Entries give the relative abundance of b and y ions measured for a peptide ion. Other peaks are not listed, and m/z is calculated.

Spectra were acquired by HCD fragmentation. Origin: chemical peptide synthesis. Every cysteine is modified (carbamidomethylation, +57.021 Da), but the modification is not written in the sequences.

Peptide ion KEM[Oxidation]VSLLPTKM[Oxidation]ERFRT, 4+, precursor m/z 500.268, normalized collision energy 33
817.449(0.03) b7,747.909(0.02) y12²⁺,704.365(0.30) b6,647.850(0.06) y10²⁺,591.308(1.00) y9²⁺,542.782(0.11) y8²⁺,
504.249(0.04) b4,492.258(0.05) y7²⁺,432.236(0.01) y10³⁺,423.235(0.01) y3,405.180(0.02) b3,394.541(0.23) y9³⁺,
296.144(0.05) b5²⁺,120.066(0.02) y1

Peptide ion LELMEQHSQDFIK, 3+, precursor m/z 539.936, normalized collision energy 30
1358.604(0.02) b11,1262.583(0.03) y10,1131.543(0.11) y9,1096.509(0.02) b9,1002.500(0.07) y8,874.442(0.24) y7,
752.859(0.35) y12²⁺,744.360(0.10) b6,737.383(0.24) y6,688.337(1.00) y11²⁺,650.351(0.06) y5,631.795(0.52) y10²⁺,
566.275(0.13) y9²⁺,548.758(0.05) b9²⁺,522.292(0.07) y4,501.754(0.05) y8²⁺,437.725(0.06) y7²⁺,407.265(0.10) y3,
356.218(0.02) b3,260.197(0.10) y2,243.134(0.63) b2,147.113(0.30) y1

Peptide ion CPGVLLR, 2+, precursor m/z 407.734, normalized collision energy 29
654.430(0.44) y6,557.377(1.00) y5,500.355(0.18) y4,414.181(0.03) b4,401.287(0.42) y3,327.719(0.64) y6²⁺,
315.112(0.10) b3,288.203(0.13) y2,258.091(0.05) b2,175.119(0.20) y1

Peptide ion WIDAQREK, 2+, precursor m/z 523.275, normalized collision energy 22
899.437(0.07) b7,859.463(0.09) y7,770.394(0.02) b6,746.379(1.00) y6,631.352(0.18) y5,560.315(0.07) y4,
486.235(0.02) b4,432.257(0.02) y3,430.235(0.09) y7²⁺,415.198(0.10) b3,373.693(0.10) y6²⁺,300.171(0.29) b2,
147.113(0.04) y1

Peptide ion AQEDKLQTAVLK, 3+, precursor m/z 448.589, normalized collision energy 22
772.493(0.03) y7,659.409(0.03) y6,636.862(0.06) y11²⁺,572.832(1.00) y10²⁺,531.350(0.07) y5,508.311(0.14) y9²⁺,
450.797(0.04) y8²⁺,430.302(0.02) y4,407.209(0.01) b7²⁺,359.265(0.01) y3,329.146(0.02) b3,260.197(0.03) y2,
200.103(0.25) b2,147.113(0.03) y1

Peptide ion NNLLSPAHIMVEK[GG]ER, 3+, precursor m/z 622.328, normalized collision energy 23
1018.535(0.03) y7,905.451(0.08) y6,875.967(0.03) y14²⁺,818.946(0.47) y13²⁺,774.410(0.05) y5,762.404(1.00) y12²⁺,
705.862(0.93) y11²⁺,675.342(0.05) y4,662.346(0.35) y10²⁺,613.819(0.04) y9²⁺,578.301(0.05) y8²⁺,546.299(0.03) y3,
542.293(0.02) b5,455.261(0.07) b4,342.177(0.39) b3,304.162(0.01) y2,229.093(0.41) b2,175.119(0.02) y1

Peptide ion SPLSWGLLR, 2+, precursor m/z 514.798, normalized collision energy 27
941.557(0.02) y8,854.477(0.01) b8,844.504(0.46) y7,741.393(0.02) b7,731.420(1.00) y6,644.388(0.51) y5,
571.287(0.02) b5,471.282(0.53) y8²⁺,458.309(0.41) y4,422.756(0.04) y7²⁺,401.287(0.04) y3,385.208(0.16) b4,
322.698(0.02) y5²⁺,298.176(0.24) b3,288.203(0.04) y2,185.092(0.37) b2,175.119(0.06) y1

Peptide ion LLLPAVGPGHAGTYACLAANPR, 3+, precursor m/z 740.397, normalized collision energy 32
1612.765(0.03) y16,1555.743(0.03) y15,1458.691(0.02) y14,1401.669(0.04) y13,1264.610(0.16) y12,1193.573(0.21) y11,
1136.552(0.04) y10,1053.549(0.02) y21²⁺,1035.504(0.08) y9,997.007(0.12) y20²⁺,940.465(1.00) y19²⁺,891.939(0.18) y18²⁺,
872.441(0.13) y8,856.420(0.28) y17²⁺,846.451(0.01) b17²⁺,806.886(0.47) y16²⁺,801.404(0.18) y7,789.909(0.01) b16²⁺,
778.375(0.20) y15²⁺,729.849(0.01) y14²⁺,701.338(0.08) y13²⁺,641.373(0.15) y6,528.289(0.28) y5,457.252(0.15) y4,
401.205(0.03) y7²⁺,386.215(0.07) y3,340.259(0.08) b3,272.172(0.33) y2,227.175(0.88) b2,175.119(0.04) y1

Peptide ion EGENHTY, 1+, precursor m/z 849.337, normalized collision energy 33
720.295(0.11) y6,668.263(0.71) b6,567.216(1.00) b5,534.231(0.19) y4,430.157(0.13) b4,420.188(0.68) y3,
316.114(0.08) b3,283.129(0.13) y2,187.071(0.07) b2

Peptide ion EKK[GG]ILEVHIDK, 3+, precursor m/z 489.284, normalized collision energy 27
966.562(0.06) y8,954.562(0.11) b7,855.493(0.29) b6,853.478(0.52) y7,740.394(1.00) y6,726.451(0.11) b5,
668.901(0.07) y10²⁺,660.370(0.59) b10²⁺,613.367(0.27) b4,611.351(0.75) y5,604.854(0.42) y9²⁺,602.856(0.05) b9²⁺,
546.314(0.13) b8²⁺,512.283(0.90) y4,500.283(0.23) b3,428.250(0.06) b6²⁺,427.243(0.27) y7²⁺,375.224(0.48) y3,
370.701(0.12) y6²⁺,363.729(0.04) b5²⁺,307.187(0.04) b4²⁺,306.179(0.77) y5²⁺,262.140(0.25) y2,258.145(0.05) b2,
256.645(0.39) y4²⁺,147.113(0.43) y1